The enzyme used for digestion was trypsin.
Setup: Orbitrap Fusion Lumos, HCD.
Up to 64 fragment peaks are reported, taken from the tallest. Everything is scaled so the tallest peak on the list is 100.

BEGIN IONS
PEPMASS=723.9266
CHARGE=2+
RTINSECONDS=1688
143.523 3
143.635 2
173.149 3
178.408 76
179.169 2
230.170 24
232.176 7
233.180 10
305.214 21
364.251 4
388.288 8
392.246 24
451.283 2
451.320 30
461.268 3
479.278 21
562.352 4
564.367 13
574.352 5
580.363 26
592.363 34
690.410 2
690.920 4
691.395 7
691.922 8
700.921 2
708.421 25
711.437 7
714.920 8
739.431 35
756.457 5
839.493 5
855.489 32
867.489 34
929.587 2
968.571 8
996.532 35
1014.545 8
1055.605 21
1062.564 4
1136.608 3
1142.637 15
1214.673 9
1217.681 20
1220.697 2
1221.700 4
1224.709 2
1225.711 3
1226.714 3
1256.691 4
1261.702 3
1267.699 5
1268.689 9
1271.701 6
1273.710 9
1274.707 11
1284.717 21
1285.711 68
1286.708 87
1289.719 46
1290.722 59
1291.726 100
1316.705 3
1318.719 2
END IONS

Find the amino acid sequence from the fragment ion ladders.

The 2+ precursor ion, m/z 723.9266, has neutral mass 1445.839 Da.

y ions, from the C-terminus, starting at water plus a proton (19.018):
y1 451.320: +432.302 = K(+304.21)
y2 580.363: +129.043 = E
y3 708.421: +128.058 = Q
y4 855.489: +147.068 = F
y5 968.571: +113.082 = L/I
y6 1055.605: +87.034 = S
From the last y ion up to MH+: 391.24 = S with the terminal +304.21

b ladder as read from the N-terminus, with a proton (1.007) as the base:
b1 392.246: +391.239 = S with the terminal +304.21
b2 479.278: +87.032 = S
b3 592.363: +113.085 = L/I
b4 739.431: +147.068 = F
b5 867.489: +128.058 = Q
b6 996.532: +129.043 = E
Step from the final b ion to the whole peptide (MH+ - H2O): 432.30 = K(+304.21)

(tmtpro)-SSLFQEK(tmtpro) is the matched peptide, and its calculated mass is 1445.838 Da. These steps cannot tell L from I.

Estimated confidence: firm
Ions assigned:
996.53 → b6
739.43 → b4
592.36 → b3
867.49 → b5
855.49 → y4
451.32 → y1
580.36 → y2
708.42 → y3
392.25 → b1
305.21 → intact tag
479.28 → b2
1055.61 → y6
564.37 → a3
968.57 → y5
714.92 → precursor-18^2
691.40 → y3-17
711.44 → a4
839.49 → a5
574.35 → b3-18
364.25 → a1
562.35 → y2-18
461.27 → b2-18
690.41 → y3-18
451.28 → a2